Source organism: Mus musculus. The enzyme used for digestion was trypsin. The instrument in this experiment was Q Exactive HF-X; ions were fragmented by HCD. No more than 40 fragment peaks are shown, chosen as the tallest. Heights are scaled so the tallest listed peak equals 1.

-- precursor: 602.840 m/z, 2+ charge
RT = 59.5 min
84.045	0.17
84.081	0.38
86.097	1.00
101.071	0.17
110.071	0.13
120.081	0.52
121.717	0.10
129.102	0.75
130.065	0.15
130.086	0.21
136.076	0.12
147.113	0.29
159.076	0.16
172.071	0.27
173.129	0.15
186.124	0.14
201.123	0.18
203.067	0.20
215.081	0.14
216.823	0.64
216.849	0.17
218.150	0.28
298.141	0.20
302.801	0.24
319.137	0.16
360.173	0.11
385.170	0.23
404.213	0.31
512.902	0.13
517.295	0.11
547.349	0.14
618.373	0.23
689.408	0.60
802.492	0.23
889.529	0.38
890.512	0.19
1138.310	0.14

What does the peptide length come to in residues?
It contains 11 residues.

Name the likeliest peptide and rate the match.
DSLSLAAMIRK
Posterior probability: 99%
Next best: none close

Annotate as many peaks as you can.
{"84.081": "Imm-K-NH3", "86.097": "Imm-L/I", "129.102": "y(1)-H2O", "130.086": "y(1)-NH3", "147.113": "y(1)", "203.067": "b(2)", "298.141": "b(3)-H2O", "385.170": "b(4)-H2O", "547.349": "y(4)", "618.373": "y(5)", "689.408": "y(6)", "802.492": "y(7)", "889.529": "y(8)"}